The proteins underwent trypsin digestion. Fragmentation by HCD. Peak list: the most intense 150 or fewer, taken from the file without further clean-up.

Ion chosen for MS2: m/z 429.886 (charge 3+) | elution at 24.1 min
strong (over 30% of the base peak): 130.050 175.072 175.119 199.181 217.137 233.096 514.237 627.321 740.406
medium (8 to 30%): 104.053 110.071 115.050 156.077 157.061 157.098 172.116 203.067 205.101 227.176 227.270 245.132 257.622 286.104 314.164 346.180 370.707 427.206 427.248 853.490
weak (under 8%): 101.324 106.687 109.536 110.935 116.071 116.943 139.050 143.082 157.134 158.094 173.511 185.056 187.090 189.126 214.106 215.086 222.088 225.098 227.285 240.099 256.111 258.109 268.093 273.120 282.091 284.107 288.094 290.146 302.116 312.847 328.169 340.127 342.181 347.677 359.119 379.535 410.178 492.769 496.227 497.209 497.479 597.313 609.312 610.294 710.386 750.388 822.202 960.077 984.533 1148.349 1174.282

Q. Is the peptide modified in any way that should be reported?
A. None to report.

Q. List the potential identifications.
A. DSTMIIISHDR
Estimated confidence: high
Not ruled out: none close

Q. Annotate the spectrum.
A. y1 +R (175.119), y2 +D (290.146), y3 +H (427.206), y3^2 (214.106), y4 +S (514.237), y4^2 (257.622), y5 +I (627.321), y5^2 (314.164), y6 +I (740.406), y6^2 (370.707), y7 +I (853.490), y7^2 (427.248), y8 +M (984.533), y8^2 (492.769), b2 +DS (203.067), y1-NH3 (158.094), y2-NH3 (273.120), y3-NH3 (410.178), y3-H2O^2 (205.101), y4-H2O (496.227), y4-NH3 (497.209), y5-H2O (609.312), y5-NH3 (610.294), b2-H2O (185.056), b3-H2O (286.104), a2 (175.072), internal-II-CO (199.181), internal-TM-H2O (215.086), internal-MI-CO (217.137), internal-SH (225.098), internal-II (227.176), internal-TM (233.096), internal-MI (245.132), internal-TMI-H2O (328.169), internal-SHD (340.127), internal-TMI (346.180), immonium M (104.053), immonium H (110.071)

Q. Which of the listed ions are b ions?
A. b2.